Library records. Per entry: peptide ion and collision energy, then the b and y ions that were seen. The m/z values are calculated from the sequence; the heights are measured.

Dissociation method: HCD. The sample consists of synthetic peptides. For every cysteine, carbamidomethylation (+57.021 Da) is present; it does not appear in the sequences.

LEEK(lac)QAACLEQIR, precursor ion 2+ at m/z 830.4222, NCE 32
175.119 [1000] "y1"
243.134 [647] "b2"
288.203 [403] "y2"
372.177 [301] "b3"
416.262 [421] "y3"
480.750 [35] "y8²⁺"
545.304 [537] "y4"
572.293 [588] "b4"
658.388 [463] "y5"
686.824 [10] "b11²⁺"
700.351 [127] "b5"
771.388 [98] "b6"
842.425 [141] "b7"
1002.456 [34] "b8"
1088.552 [15] "y9"

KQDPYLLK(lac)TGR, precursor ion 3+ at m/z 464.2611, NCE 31
175.119 [1000] "y1"
232.140 [108] "y2"
257.161 [13] "b2"
267.156 [106] "y4²⁺"
323.698 [73] "y5²⁺"
333.188 [838] "y3"
372.188 [153] "b3"
373.198 [17] "b6²⁺"
380.240 [18] "y6²⁺"
469.241 [346] "b4"
510.298 [7] "y8²⁺"
529.798 [10] "b8²⁺"
533.304 [835] "y4"
580.322 [4] "b9²⁺"
632.304 [520] "b5"
646.388 [659] "y5"
745.388 [323] "b6"
759.472 [158] "y6"
858.472 [113] "b7"

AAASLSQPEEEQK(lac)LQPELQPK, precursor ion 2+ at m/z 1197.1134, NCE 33
143.081 [155] "b2"
214.119 [154] "b3"
244.166 [481] "y2"
301.151 [271] "b4"
372.224 [140] "y3"
414.235 [147] "b5"
485.308 [171] "y4"
711.404 [1000] "y6"
839.462 [133] "y7"
952.546 [189] "y8"
1152.662 [192] "y9"
1764.901 [392] "y14"

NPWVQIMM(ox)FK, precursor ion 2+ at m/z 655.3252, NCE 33
147.113 [754] "y1"
212.103 [114] "b2"
294.181 [256] "y2"
398.182 [579] "b3"
441.217 [346] "y3"
572.257 [521] "y4"
598.304 [74] "y9²⁺"
685.341 [376] "y5"
813.400 [604] "y6"
912.468 [1000] "y7"
1098.547 [384] "y8"